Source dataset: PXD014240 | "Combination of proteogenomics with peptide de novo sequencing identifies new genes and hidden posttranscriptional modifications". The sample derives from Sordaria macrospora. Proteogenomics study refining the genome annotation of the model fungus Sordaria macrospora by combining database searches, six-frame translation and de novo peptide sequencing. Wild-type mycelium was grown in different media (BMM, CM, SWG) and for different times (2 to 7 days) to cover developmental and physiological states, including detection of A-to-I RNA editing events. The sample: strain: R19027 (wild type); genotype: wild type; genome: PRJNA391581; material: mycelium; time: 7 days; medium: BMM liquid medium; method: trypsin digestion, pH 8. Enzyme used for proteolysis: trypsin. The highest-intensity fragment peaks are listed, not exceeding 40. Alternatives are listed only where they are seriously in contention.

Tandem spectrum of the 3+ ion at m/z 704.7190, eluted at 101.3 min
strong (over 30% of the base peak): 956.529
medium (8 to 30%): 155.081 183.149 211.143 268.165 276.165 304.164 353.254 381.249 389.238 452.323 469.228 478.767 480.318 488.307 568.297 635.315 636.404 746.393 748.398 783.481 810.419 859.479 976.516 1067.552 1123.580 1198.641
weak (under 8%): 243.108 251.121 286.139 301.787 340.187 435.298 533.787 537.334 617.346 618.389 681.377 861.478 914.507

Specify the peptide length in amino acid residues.
Its length is 19 residues.

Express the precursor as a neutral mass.
2111.135 Da, found by subtracting 1.00728 from the m/z and multiplying the difference by 3.

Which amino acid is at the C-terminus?
Lysine [K].

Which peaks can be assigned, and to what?
- y_3 +LEK, 389.24
- y_4 +V, 488.31
- y_5 +E, 617.35
- y_6 +E, 746.39
- y_7 +I, 859.48
- y_8 +P, 956.53
- y_8++, 478.77
- y_10 +NQ, 1198.64
- b_2 +GP, 155.08
- b_3 +L, 268.17
- b_4 +L, 381.25
- b_5 +V, 480.32
- b_6 +G, 537.33
- b_7 +V, 636.40
- b_8 +F, 783.48
- b_9 +M, 914.51
- y_9-NH3, 1067.55
- y_9-H2O++, 533.79
- a_4, 353.25
- a_5, 452.32
- internal PL-CO, 183.15
- internal PL, 211.14
- internal NQ, 243.11
- internal GVF, 304.16
- internal PIE, 340.19
- internal PIEE, 469.23
- internal PIEEV, 568.30
- internal PIEEVL, 681.38

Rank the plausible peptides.
GPLLVGVFMNQPIEEVLEK
Confidence: 99%